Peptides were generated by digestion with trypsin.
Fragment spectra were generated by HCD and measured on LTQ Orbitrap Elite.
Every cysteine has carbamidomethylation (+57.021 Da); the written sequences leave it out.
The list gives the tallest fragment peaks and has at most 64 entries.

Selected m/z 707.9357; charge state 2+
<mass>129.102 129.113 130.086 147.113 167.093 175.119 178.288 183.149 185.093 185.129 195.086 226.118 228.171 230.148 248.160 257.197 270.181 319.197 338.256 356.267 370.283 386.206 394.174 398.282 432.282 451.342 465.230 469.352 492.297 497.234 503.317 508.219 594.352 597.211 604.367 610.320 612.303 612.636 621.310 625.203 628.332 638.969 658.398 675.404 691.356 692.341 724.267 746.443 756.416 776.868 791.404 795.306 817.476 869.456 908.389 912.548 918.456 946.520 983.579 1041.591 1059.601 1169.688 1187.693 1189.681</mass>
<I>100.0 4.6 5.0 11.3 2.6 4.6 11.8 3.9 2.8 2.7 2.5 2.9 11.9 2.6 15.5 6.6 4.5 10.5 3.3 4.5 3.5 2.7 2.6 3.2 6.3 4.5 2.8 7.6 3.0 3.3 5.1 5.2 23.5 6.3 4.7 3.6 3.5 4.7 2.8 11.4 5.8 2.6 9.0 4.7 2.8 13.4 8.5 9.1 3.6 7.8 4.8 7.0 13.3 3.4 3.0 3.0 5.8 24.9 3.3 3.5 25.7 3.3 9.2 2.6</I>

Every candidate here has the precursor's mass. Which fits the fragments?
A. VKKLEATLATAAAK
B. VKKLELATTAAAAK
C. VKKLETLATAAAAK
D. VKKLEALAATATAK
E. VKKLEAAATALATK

E, namely VKKLEAAATALATK.

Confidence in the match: near certain
Interpreted peaks: 147.11 y(1), 248.16 y(2), 319.20 y(3), 432.28 y(4), 503.32 y(5), 604.37 y(6), 675.40 y(7), 746.44 y(8), 817.48 y(9), 946.52 y(10), 1059.60 y(11), 1187.69 y(12), 594.35 y(12)(2+), 658.40 y(13)(2+), 228.17 b(2), 356.27 b(3), 469.35 b(4), 912.55 b(9), 983.58 b(10), 492.30 b(10)(2+), 129.10 y(1)-H2O, 130.09 y(1)-NH3, 230.15 y(2)-H2O, 1041.59 y(11)-H2O, 1169.69 y(12)-H2O, 338.26 b(3)-H2O, 451.34 b(4)-H2O, 185.13 int(AL), 257.20 int(KK), 370.28 int(KKL)